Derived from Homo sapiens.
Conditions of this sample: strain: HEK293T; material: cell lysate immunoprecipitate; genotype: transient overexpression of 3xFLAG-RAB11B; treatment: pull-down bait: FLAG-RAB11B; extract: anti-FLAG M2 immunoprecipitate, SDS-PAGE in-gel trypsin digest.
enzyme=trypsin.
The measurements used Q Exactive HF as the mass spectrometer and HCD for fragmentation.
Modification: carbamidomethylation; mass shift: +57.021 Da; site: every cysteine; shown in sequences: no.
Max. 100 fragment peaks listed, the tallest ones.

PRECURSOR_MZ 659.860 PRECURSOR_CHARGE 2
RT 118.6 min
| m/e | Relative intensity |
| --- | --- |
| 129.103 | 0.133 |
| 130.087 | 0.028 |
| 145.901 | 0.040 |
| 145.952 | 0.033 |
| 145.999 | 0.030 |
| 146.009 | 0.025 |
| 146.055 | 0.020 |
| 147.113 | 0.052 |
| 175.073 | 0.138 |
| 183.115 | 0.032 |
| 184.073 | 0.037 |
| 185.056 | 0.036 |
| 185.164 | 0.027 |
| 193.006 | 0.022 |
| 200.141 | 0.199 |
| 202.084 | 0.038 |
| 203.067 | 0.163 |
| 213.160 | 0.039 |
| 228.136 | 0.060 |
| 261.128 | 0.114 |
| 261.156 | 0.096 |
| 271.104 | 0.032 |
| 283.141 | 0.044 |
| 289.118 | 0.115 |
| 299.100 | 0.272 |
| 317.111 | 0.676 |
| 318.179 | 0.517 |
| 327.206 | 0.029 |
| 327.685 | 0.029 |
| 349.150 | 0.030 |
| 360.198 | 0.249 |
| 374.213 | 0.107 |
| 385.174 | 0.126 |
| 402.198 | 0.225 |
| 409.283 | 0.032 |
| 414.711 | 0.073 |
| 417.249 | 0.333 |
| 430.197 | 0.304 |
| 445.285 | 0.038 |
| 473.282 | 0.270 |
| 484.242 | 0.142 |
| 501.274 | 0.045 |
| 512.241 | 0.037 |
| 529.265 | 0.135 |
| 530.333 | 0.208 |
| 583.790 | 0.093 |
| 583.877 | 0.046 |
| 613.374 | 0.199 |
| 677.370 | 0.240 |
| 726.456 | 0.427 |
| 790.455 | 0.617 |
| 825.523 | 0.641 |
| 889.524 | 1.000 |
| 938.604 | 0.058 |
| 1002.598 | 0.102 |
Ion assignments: 147.11 [y1 +K], 261.16 [y2 +N], 318.18 [y3 +G], 417.25 [y4 +V], 530.33 [y5 +L], 677.37 [y6 +M[Oxidation]], 790.46 [y7 +I], 889.52 [y8 +V], 203.07 [b2 +DS], 317.11 [b3 +N], 430.20 [b4 +I], 529.27 [b5 +V], 129.10 [y1-H2O], 130.09 [y1-NH3], 613.37 [y6-CH4SO], 726.46 [y7-CH4SO], 825.52 [y8-CH4SO], 938.60 [y9-CH4SO], 185.06 [b2-H2O], 299.10 [b3-H2O], 512.24 [b5-NH3], 175.07 [a2], 289.12 [a3], 402.20 [a4], 184.07 [int(SN-H2O)], 185.16 [int(IV-CO)], 200.14 [int(NI-CO)], 202.08 [int(SN)], 213.16 [int(IV)], 228.14 [int(NI)], 261.13 [int(IM[Oxidation])], 327.21 [int(NIV)], 360.20 [int(VIM[Oxidation])], 374.21 [int(IM[Oxidation]L)], 473.28 [int(IVIM[Oxidation])]
Interpretation: DSNIVIM[Oxidation]LVGNK
Certainty: 99%
Mods: oxidation on M7
Formula: C56H99N15O19S
Monoisotopic mass: 1317.6962 Da
Explained intensity: 88%
Bond coverage: 10 of 11
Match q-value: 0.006
Measured neutral mass: 1317.705 Da
Order taken from the database: D1-S2